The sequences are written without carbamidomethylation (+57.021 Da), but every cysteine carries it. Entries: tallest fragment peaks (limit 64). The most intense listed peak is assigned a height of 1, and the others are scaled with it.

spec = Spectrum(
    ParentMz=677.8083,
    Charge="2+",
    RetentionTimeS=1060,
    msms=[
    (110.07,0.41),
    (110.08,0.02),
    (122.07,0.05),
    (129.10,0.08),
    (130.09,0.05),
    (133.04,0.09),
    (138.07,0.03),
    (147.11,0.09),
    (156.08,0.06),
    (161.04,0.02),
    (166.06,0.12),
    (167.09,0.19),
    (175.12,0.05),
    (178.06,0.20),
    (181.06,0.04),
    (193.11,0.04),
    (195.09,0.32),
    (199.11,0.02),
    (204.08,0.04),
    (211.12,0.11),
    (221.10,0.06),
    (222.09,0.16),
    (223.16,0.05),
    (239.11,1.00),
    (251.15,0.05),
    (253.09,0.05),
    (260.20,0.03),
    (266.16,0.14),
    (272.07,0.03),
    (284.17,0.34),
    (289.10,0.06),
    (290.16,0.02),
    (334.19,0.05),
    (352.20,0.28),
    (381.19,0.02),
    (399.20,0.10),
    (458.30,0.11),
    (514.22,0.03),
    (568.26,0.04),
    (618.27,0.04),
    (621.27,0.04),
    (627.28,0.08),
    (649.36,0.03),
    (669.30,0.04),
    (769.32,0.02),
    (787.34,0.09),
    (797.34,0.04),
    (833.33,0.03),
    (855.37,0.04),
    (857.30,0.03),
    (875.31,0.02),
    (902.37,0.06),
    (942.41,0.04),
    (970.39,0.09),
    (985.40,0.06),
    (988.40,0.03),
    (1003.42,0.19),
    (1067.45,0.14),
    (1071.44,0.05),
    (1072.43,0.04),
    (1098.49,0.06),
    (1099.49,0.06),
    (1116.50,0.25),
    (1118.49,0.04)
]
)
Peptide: THLTDCLDDHK
Confidence: 99%
Modified residues: only the fixed ones; Monoisotopic mass: 1353.5983 Da; Mass error: +2.8 ppm; Share of listed intensity explained: 64%; Bond coverage: 9 of 10
What each peak is:
110.07 → H immonium
129.10 → y1-H2O
130.09 → y1-NH3
133.04 → C(cam) immonium
147.11 → y1
211.12 → a2
221.10 → b2-H2O
223.16 → internal-HL-CO
239.11 → b2
251.15 → internal-HL
253.09 → internal-DH
266.16 → y2-H2O
284.17 → y2
334.19 → b3-H2O
352.20 → b3
381.19 → y3-H2O
399.20 → y3
514.22 → y4
618.27 → y10-H2O 2+
627.28 → y10 2+
669.30 → p-NH3 2+
769.32 → y6-H2O
787.34 → y6
902.37 → y7
985.40 → y8-H2O
1003.42 → y8
1071.44 → b9
1098.49 → y9-H2O
1099.49 → y9-H2O isotope
1116.50 → y9

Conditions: Proteolysis: trypsin. The technique used to fragment the peptides was HCD.